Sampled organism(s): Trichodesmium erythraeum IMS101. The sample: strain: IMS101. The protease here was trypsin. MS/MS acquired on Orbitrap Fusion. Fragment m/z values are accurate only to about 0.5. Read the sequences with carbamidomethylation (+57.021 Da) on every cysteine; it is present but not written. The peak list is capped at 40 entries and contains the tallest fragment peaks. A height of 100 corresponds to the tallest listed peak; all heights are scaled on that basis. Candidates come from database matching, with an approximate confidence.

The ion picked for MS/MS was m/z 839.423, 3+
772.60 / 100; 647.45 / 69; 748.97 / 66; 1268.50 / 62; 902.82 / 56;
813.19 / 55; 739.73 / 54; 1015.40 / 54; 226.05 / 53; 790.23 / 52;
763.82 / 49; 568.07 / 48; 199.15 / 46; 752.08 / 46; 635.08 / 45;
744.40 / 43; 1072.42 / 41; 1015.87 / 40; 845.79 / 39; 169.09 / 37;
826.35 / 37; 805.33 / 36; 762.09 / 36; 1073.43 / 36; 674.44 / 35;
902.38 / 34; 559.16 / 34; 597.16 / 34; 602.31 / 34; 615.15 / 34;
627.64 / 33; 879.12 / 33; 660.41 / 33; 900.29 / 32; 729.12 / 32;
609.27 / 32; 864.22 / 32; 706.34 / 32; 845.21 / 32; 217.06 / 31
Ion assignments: 609.27 (y5), 900.29 (y7 +YQ), 1072.42 (y9 +AT), 1268.50 (y11 +PV), 635.08 (y11 2+), 199.15 (a2)
Rank 1: LLAESQEYNSLPVATYQGIEYK
Estimated confidence: 0.60
Precursor neutral mass: 2515.247 Da